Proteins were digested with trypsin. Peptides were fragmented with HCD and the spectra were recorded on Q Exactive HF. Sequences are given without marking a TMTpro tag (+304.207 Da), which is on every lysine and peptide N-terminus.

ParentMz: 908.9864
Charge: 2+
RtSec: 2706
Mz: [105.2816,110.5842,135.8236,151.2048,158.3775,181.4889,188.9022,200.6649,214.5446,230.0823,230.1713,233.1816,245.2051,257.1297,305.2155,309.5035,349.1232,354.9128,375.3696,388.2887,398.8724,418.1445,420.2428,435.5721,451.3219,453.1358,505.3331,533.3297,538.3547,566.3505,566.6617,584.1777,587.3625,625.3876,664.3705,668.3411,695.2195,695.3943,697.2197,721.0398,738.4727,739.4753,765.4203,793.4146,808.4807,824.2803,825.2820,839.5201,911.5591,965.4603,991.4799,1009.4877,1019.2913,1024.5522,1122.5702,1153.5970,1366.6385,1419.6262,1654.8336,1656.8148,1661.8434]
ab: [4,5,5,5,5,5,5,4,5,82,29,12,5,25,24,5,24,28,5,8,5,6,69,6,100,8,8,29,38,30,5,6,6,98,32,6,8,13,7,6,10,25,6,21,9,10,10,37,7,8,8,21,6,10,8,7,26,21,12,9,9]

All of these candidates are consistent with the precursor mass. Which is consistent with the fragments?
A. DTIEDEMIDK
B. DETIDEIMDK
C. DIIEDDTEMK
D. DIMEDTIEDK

D. How many b and y ions match? 4 for A, 4 for B, 4 for C and 13 for D.

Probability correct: 0.99
Explained peaks: cleaved tag at 305.2155; b1+ at 420.2428; y1+ at 451.3219; a2+ at 505.3331; b2+ at 533.3297; y2+ at 566.3505; b3+ at 664.3705; y3+ at 695.3943; a4+ at 765.4203; b4+ at 793.4146; y4+ at 808.4807; b6-H2O+ at 991.4799; b6+ at 1009.4877; y6+ at 1024.5522; b7+ at 1122.5702; y7+ at 1153.5970; b9+ at 1366.6385